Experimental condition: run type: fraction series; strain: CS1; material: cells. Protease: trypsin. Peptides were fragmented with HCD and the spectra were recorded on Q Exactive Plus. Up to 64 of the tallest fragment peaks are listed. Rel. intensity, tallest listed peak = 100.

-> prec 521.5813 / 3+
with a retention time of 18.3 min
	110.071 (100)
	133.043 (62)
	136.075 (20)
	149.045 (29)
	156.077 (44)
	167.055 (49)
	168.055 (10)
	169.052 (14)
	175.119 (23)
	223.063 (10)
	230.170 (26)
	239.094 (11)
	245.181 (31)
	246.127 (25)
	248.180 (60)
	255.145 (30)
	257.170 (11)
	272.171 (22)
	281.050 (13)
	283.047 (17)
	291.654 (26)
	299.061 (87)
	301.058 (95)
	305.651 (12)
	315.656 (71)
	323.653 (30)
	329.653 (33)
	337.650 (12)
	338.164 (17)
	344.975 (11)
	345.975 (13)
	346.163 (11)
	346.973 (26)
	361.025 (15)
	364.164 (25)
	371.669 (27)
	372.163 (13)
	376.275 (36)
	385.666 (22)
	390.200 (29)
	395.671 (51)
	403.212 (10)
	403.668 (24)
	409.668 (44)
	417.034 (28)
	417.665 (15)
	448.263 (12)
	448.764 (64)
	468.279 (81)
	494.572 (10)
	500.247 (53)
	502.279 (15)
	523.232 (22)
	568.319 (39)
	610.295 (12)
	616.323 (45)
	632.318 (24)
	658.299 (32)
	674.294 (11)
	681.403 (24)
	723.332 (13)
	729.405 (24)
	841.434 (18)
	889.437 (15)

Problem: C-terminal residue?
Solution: R = arginine.

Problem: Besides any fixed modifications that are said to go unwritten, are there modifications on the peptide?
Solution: Yes, this peptide carries a TMT 6/10/11-plex tag on the N-terminus, carbamidomethylation on C1, oxidation on M2 and carbamidomethylation on C4.

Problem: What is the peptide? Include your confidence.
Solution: [+229.1629]-C[+57.0215]M[+15.9949]HC[+57.0215]INVMPR - 0.99

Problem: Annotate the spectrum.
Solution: imm. H (110.07), imm. C(cam) (133.04), prec-CH4SO+++ (500.25), y5 (616.32), y2-NH3 (255.15), b1 (390.20), intact tag (230.17), y6 (729.41), y1 (175.12), y2 (272.17), b4++ (417.67), y4 (502.28), y7 (889.44), b3++ (337.65), b3-CH4SO (610.30), b3 (674.29), y3 (403.21)

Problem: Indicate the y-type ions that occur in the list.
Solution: y1, y2, y3, y4, y5, y6 and y7.

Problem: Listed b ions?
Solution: b1, b3 and b4.